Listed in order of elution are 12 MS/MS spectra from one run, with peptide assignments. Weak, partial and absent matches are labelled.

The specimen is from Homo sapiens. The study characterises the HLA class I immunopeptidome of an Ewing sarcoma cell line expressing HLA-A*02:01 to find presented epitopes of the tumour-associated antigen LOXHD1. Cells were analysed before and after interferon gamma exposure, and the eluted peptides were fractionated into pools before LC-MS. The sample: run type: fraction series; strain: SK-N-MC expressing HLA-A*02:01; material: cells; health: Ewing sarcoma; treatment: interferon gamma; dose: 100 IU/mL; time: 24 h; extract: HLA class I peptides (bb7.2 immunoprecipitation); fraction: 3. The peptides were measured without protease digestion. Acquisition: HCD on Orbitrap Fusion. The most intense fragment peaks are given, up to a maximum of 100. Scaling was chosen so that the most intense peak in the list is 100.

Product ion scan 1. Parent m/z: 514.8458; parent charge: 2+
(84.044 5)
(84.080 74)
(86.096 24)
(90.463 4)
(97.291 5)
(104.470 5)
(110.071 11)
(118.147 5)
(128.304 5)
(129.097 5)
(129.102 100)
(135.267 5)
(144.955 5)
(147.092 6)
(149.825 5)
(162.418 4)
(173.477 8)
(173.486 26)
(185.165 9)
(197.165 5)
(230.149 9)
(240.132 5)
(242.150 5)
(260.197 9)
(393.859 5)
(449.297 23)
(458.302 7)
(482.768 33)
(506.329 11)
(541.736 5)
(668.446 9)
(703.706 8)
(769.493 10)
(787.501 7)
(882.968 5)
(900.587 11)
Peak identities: {"y2": 260.20, "y7": 787.50, "y8": 900.59, "b6": 668.45, "b7": 769.49, "b8++": 449.30, "p-NH3++": 506.33, "imm(Q-NH3)": 84.04, "imm(K-NH3)": 84.08, "imm(L/I)": 86.10}
Best candidate: KLQKAVTKL (fairly high); KIQTGLKKL (very low)
Different peptides fit this precursor.
Monoisotopic mass: 1027.6754 Da | Cleavages seen: 5 of 8

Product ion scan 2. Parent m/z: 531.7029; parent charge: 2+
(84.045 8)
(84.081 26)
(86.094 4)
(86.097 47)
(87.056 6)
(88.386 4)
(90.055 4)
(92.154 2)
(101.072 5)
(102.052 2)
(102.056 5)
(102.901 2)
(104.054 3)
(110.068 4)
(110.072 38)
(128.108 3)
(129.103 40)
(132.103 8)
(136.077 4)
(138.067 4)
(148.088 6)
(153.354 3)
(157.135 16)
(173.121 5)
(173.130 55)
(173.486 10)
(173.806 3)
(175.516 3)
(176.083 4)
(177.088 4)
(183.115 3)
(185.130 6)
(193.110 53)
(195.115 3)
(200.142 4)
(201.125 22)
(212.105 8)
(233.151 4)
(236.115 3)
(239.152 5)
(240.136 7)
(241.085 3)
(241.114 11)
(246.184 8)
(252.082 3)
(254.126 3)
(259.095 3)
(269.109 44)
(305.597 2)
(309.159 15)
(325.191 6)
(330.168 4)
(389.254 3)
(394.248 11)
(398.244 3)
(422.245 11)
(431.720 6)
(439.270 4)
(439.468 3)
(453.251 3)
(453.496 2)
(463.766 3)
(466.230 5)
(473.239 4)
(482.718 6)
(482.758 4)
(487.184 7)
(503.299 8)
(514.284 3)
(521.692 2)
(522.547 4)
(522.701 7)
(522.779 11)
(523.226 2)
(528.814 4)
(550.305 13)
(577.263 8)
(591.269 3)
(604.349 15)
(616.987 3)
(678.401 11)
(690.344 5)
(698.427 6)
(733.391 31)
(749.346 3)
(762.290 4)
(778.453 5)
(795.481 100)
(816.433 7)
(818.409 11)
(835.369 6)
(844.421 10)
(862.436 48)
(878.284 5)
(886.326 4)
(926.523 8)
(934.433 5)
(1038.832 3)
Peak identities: -
Best candidate: unassigned

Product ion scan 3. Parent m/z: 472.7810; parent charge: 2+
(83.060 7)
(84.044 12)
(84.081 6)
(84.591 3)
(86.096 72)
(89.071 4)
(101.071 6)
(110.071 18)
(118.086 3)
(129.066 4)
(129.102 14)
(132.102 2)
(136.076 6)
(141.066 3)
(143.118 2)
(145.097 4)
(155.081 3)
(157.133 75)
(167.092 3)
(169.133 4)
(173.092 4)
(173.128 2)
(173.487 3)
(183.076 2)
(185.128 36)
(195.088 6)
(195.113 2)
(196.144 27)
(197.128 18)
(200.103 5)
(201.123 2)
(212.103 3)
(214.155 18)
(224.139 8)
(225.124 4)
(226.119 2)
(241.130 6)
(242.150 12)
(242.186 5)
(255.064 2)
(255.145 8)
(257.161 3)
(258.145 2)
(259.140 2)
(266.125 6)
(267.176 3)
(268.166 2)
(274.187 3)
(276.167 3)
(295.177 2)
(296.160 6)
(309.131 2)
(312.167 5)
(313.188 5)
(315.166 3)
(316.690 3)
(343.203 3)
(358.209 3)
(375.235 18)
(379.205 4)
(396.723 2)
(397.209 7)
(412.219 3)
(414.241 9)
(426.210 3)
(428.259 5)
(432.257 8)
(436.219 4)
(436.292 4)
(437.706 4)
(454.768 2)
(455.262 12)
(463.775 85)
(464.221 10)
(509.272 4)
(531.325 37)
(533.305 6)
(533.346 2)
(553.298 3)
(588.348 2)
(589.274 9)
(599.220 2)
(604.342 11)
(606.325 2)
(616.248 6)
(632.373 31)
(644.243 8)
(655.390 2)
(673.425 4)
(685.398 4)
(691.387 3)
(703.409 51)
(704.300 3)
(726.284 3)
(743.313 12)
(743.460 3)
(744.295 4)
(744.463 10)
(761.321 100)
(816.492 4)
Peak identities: -
Best candidate: unassigned

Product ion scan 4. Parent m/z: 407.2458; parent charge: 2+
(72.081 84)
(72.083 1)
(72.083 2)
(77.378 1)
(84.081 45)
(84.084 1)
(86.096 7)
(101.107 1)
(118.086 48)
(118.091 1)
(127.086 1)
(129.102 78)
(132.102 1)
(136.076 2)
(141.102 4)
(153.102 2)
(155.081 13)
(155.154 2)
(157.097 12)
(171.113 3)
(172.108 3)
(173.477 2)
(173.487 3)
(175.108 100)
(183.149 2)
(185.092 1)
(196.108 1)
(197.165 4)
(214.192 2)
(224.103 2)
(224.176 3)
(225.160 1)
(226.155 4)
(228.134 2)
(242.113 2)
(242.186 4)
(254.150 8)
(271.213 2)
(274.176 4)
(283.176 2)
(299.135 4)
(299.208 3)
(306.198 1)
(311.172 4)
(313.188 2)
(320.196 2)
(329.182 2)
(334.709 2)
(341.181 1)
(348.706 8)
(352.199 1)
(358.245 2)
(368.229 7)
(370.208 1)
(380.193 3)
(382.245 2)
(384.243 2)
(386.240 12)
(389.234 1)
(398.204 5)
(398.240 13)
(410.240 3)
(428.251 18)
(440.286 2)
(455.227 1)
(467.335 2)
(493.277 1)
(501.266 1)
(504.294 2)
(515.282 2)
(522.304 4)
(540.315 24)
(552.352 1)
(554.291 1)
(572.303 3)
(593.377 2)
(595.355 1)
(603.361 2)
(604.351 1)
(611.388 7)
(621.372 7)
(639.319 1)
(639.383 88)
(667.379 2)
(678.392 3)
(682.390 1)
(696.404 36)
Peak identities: {"y1": 118.09, "y2": 175.11, "y3": 274.18, "b2": 171.11, "b3": 228.13, "b7": 540.32, "b8": 639.38, "b9": 696.40, "y2-H2O": 157.10, "y4-H2O": 313.19, "b2-H2O": 153.10, "b7-H2O": 522.30, "b8-H2O": 621.37, "b9-H2O": 678.39, "a8": 611.39, "p-H2O++": 398.24, "imm(V)": 72.08}
Best candidate: AVGVGVGVGV (fairly high)
Monoisotopic mass: 812.4756 Da | Cleavages seen: 5 of 9

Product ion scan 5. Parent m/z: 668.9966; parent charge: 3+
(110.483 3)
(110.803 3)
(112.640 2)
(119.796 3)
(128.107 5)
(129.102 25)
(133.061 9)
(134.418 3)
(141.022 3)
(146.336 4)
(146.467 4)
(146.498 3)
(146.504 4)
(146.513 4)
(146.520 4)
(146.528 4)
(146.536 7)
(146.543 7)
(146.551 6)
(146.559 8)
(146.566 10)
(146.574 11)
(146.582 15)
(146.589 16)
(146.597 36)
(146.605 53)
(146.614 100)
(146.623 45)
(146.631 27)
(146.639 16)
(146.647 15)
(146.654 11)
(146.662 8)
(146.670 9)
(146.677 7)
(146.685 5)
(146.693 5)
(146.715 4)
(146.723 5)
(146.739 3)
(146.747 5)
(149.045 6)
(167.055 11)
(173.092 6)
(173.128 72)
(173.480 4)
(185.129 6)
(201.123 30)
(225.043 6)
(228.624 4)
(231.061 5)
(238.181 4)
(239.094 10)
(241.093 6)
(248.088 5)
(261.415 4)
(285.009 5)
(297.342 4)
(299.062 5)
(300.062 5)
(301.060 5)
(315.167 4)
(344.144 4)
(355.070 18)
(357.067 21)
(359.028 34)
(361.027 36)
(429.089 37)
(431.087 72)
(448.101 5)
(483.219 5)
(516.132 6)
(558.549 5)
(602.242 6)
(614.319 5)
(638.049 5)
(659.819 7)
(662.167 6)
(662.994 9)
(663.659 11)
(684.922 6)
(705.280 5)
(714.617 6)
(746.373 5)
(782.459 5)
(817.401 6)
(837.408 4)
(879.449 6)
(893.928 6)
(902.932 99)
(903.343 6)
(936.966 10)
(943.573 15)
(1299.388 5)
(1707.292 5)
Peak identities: -
Best candidate: unidentified

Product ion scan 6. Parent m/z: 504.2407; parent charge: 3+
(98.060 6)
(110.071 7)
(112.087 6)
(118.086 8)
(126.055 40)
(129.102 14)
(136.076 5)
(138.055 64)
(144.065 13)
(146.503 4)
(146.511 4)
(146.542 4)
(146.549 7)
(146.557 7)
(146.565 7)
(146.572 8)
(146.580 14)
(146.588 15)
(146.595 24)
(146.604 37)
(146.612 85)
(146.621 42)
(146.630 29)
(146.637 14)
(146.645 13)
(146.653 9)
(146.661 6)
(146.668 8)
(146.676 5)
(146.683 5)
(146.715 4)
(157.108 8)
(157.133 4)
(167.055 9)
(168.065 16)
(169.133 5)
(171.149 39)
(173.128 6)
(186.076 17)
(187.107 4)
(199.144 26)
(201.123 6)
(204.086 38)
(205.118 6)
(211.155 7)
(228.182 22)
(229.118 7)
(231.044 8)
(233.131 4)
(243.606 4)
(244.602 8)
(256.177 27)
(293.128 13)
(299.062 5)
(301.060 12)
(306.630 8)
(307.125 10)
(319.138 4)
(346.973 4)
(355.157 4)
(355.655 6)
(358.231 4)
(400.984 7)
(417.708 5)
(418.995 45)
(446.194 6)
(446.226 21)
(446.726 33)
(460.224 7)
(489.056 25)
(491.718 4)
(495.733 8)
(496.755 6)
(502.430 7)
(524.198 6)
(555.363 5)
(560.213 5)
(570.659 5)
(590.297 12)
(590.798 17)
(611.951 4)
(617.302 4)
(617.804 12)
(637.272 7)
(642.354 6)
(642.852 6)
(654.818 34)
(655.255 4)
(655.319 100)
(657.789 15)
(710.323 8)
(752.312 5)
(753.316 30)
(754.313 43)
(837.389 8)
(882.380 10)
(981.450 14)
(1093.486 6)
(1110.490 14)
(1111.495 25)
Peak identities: -
Best candidate: unknown

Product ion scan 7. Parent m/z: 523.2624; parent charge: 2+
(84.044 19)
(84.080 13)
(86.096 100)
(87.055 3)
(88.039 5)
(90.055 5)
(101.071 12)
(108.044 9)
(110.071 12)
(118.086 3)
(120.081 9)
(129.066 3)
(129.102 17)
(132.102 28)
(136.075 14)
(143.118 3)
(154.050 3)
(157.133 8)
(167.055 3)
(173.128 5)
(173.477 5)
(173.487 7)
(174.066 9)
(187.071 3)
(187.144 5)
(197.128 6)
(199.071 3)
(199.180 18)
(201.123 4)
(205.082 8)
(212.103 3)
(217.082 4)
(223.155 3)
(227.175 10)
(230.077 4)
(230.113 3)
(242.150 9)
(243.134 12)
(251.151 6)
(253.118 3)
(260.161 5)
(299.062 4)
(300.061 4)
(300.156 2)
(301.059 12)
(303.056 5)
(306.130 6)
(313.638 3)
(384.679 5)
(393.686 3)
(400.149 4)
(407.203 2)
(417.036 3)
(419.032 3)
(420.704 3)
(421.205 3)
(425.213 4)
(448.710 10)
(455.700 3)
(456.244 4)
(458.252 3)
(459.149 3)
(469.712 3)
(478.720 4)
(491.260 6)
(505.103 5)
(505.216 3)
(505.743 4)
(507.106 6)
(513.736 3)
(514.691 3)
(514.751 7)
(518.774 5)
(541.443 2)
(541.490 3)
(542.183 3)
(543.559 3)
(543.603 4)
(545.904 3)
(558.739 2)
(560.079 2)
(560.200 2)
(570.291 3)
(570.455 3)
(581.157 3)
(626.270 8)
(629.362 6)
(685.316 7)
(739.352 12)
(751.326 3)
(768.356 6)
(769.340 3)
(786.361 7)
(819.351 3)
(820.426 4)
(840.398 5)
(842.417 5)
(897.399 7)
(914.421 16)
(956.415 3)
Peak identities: {"y1": 132.10, "y2": 260.16, "y7": 819.35, "b2": 227.18, "b4": 456.24, "b5": 570.29, "b6": 685.32, "b7": 786.36, "b8": 914.42, "y2-H2O": 242.15, "y2-NH3": 243.13, "b7-H2O": 768.36, "b7-NH3": 769.34, "b8-NH3": 897.40, "a2": 199.18, "p-NH3++": 514.75, "internal-DNND": 459.15, "imm(Q-NH3)": 84.04, "imm(L/I)": 86.10, "imm(N)": 87.06, "imm(D)": 88.04, "imm(Q)": 101.07}
Best candidate: IIDNNDTQL (fairly high)
Monoisotopic mass: 1044.5088 Da | Cleavages seen: 6 of 8

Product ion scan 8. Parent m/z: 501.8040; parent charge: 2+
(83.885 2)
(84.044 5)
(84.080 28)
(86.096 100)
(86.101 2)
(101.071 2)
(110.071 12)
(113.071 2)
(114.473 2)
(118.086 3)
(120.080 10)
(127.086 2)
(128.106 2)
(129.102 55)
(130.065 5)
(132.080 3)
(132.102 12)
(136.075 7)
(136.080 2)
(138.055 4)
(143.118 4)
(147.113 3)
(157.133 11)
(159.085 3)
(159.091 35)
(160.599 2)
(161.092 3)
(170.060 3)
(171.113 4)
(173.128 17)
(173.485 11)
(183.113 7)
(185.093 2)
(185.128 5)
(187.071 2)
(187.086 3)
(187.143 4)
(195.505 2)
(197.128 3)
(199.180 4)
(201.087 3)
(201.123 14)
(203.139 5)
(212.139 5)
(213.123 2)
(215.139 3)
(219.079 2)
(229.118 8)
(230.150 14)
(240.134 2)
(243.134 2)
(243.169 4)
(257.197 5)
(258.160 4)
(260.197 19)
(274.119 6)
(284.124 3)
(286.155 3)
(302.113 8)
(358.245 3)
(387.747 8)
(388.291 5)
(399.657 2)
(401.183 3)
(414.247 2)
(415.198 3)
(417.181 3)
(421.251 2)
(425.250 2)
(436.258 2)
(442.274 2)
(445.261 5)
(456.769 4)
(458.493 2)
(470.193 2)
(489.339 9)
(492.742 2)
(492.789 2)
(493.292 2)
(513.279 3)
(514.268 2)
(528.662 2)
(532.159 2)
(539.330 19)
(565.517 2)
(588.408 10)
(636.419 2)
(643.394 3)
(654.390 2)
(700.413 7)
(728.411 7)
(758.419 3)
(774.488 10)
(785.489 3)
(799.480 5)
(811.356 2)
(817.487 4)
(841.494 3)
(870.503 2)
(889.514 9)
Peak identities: {"y1": 132.10, "y2": 260.20, "y3": 388.29, "y4": 489.34, "y5": 588.41, "y6": 774.49, "y6++": 387.75, "y7": 889.51, "y7++": 445.26, "b2": 229.12, "b3": 415.20, "b4": 514.27, "b7++": 436.26, "y2-NH3": 243.17, "a2": 201.12, "p-NH3++": 493.29, "internal-TKK": 358.25, "internal-DWV": 401.18, "imm(K-NH3)": 84.08, "imm(L/I)": 86.10, "imm(W)": 159.09}
Best candidate: LDWVTKKL (high)
Monoisotopic mass: 1001.5910 Da | Cleavages seen: 7 of 7

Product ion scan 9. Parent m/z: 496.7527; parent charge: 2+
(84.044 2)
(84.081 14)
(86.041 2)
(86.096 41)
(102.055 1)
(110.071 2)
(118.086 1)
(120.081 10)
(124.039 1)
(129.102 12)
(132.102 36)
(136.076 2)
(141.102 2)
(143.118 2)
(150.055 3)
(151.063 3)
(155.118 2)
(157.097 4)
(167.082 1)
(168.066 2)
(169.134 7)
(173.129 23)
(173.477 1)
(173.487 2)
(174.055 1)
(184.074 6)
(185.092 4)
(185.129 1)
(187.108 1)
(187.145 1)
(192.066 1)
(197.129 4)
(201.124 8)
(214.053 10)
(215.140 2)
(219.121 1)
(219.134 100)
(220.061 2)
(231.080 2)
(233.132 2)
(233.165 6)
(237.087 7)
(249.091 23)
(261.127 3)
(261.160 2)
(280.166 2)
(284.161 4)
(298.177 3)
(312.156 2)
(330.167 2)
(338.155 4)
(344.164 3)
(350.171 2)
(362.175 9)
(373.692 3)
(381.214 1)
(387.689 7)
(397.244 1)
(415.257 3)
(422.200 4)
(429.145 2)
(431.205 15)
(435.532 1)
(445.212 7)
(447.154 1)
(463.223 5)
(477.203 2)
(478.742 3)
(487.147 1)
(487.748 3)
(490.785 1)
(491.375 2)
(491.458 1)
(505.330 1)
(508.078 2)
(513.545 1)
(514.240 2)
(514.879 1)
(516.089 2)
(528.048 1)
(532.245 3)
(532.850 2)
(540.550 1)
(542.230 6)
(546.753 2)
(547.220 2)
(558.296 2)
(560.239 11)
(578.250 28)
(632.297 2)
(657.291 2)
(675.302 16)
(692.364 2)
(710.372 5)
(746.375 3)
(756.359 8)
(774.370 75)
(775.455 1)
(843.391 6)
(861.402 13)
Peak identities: {"y1": 132.10, "y2": 219.13, "b2": 215.14, "b3": 330.17, "b5": 532.25, "b7": 774.37, "b8": 861.40, "y2-H2O": 201.12, "b2-H2O": 197.13, "b3-H2O": 312.16, "b7-H2O": 756.36, "b8-H2O": 843.39, "a2": 187.15, "a7": 746.38, "p-H2O++": 487.75, "internal-CVEI": 445.21, "internal-DCVE": 447.15, "imm(E-H2O)": 84.04, "imm(L/I)": 86.10, "imm(E)": 102.06}
Best candidate: TLDCVEISL (fairly high)
Monoisotopic mass: 991.4896 Da | Cleavages seen: 5 of 8

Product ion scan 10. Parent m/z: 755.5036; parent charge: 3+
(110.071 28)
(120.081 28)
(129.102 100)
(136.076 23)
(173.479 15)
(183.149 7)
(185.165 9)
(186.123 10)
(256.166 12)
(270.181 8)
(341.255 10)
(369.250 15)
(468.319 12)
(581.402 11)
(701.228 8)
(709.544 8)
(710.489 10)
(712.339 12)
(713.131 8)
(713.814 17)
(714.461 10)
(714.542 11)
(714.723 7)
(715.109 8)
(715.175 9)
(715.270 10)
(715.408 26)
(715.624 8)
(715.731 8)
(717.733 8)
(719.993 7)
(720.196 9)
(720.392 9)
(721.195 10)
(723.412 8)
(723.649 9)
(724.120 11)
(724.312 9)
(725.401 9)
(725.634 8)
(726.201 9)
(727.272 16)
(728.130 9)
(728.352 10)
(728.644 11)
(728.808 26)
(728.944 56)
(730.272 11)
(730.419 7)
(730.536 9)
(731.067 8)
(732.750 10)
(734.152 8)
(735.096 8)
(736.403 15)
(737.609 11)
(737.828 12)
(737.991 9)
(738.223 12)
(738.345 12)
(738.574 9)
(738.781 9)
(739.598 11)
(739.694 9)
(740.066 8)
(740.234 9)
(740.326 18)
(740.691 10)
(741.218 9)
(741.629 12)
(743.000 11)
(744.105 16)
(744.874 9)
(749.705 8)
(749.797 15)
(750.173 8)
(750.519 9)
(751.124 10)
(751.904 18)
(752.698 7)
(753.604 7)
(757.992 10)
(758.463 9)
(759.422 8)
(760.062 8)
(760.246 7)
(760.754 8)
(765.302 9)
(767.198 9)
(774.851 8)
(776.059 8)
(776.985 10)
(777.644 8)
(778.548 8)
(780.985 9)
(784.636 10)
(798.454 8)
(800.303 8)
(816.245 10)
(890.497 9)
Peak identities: -
Best candidate: unassigned

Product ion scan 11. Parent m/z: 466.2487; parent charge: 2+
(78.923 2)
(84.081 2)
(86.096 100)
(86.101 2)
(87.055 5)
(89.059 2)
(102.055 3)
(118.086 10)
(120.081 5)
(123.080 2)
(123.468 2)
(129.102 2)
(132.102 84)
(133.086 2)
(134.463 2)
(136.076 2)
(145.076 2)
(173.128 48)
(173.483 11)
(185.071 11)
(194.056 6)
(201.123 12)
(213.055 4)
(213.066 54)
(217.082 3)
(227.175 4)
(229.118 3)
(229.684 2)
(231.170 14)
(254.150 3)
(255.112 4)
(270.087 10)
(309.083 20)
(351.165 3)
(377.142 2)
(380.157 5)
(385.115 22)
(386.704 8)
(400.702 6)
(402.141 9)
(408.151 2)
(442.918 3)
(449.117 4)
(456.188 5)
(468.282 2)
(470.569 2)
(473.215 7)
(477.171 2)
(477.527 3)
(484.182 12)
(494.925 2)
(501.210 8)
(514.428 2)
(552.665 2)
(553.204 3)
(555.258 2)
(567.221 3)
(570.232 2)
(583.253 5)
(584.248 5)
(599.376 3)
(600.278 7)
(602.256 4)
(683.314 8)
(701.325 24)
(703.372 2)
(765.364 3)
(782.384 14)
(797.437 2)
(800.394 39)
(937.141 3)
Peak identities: -
Best candidate: no peptide assigned

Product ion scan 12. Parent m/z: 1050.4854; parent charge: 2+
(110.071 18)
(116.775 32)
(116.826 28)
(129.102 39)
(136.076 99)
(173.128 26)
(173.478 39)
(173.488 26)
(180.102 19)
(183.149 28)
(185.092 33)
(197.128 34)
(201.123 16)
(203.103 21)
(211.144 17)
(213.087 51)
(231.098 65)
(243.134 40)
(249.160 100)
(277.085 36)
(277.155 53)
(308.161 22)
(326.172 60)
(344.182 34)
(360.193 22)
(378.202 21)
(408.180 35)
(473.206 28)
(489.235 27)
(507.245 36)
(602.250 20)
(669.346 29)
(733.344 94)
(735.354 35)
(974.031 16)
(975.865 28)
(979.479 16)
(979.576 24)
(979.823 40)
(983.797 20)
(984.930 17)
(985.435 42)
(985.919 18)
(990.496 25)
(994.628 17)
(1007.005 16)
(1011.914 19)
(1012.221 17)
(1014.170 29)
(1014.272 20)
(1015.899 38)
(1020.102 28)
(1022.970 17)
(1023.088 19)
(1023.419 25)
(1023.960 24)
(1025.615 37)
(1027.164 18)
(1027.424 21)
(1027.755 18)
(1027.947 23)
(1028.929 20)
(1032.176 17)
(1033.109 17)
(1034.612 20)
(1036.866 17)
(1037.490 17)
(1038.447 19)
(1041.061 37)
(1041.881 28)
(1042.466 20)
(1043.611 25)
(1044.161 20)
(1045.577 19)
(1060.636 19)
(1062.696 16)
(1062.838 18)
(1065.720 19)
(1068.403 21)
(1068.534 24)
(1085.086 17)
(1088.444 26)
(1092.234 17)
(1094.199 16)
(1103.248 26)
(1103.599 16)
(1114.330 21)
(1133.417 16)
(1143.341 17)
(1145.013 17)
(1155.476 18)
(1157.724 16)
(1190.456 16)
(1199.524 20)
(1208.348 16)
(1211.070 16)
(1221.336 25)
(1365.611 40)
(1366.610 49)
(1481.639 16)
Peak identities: -
Best candidate: unassigned